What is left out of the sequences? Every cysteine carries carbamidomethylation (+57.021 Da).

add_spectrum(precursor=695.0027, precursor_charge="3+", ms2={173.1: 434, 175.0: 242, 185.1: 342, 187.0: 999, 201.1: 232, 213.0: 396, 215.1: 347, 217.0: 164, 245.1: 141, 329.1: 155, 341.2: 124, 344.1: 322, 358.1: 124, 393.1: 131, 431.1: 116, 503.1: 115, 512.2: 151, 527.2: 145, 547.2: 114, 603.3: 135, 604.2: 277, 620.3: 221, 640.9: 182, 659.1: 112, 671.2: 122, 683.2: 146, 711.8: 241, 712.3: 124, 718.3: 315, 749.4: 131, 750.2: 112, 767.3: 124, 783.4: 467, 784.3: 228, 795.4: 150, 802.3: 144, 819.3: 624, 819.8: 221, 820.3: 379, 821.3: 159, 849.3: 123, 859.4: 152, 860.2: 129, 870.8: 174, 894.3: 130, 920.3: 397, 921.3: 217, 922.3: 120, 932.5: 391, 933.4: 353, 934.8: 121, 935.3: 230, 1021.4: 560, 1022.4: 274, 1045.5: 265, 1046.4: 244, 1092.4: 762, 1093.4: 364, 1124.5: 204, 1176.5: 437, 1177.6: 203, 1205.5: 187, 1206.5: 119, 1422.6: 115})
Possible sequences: {"TLETSEGCIATHYNAIFR": "99%"}
PTMs: only the fixed ones
Chemical formula: C90H139N25O30S
Theoretical neutral mass: 2081.9840 Da
Share of listed intensity explained: 48%
Protein's organism: Trichodesmium erythraeum
Measured neutral mass: 2081.986 Da
Order not fixed by the main ion series: T1-L2, S5-E6, N14-F17
Fragment ions: 175.0 = y1 | 187.0 = a2 | 215.1 = b2 | 344.1 = b3 | 547.2 = y9 2+ or y14 3+ | 603.3 = y10 2+ or y5-NH3 | 620.3 = y5 | 683.2 = y11 2+ | 711.8 = y12 2+ | 718.3 = b7 | 767.3 = y13-H2O 2+ | 783.4 = y6 | 784.3 = y6 13C | 819.8 = y14 2+ | 870.8 = y15 2+ | 920.3 = y7 | 921.3 = y7 13C | 935.3 = y16 2+ | 1021.4 = y8 | 1022.4 = y8 13C | 1092.4 = y9 | 1093.4 = y9 13C | 1205.5 = y10 | 1206.5 = y10 13C | 1422.6 = y12

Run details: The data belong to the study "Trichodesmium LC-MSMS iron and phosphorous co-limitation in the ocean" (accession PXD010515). Organism: Trichodesmium erythraeum IMS101. The sample: strain: IMS101. The protease used was trypsin. Measured on Orbitrap Fusion. Fragment masses are of low resolution, good to about 0.5 m/z.